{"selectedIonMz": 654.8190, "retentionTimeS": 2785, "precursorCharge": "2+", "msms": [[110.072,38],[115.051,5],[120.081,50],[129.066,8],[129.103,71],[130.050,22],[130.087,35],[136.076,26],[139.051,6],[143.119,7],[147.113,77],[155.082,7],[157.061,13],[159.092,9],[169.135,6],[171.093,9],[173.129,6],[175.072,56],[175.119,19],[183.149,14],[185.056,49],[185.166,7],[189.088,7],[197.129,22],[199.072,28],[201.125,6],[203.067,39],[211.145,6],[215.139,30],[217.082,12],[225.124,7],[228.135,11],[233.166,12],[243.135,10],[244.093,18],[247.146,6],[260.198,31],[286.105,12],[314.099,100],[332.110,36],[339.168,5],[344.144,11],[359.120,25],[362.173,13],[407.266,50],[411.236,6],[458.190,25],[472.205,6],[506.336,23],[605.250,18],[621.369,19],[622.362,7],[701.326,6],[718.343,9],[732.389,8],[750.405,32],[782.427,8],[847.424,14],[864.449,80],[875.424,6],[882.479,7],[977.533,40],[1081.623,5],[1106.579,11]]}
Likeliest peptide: DSELNEDVFIK [0.99]
Modifications: none
Chemical formula: C57H89N13O22
Calculated mass: 1307.6245 Da
Cleavages seen: 8 of 10
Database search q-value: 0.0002
Precursor neutral mass: 1307.623 Da
Order not shown by the fragments: D1-S2, E6-D7
Peak annotations: 120.081 (immonium F), 129.103 (y1-H2O), 130.087 (y1-NH3), 147.113 (y1), 175.072 (a2), 185.056 (b2-H2O), 189.088 (internal SE-CO), 199.072 (internal SE-H2O), 203.067 (b2), 215.139 (internal EL-CO), 217.082 (internal SE), 225.124 (internal EL-H2O), 228.135 (internal LN), 243.135 (internal EL), 244.093 (internal NE), 247.146 (internal VF), 260.198 (y2), 314.099 (b3-H2O), 332.110 (b3), 344.144 (internal EDV), 359.120 (internal NED), 362.173 (internal DVF), 407.266 (y3), 458.190 (internal NEDV), 472.205 (internal LNED), 506.336 (y4), 732.389 (y6-H2O), 750.405 (y6), 847.424 (y7-NH3), 864.449 (y7), 977.533 (y8), 1106.579 (y9)

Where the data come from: The proteins were cleaved with trypsin. MS2 fragmentation method: HCD.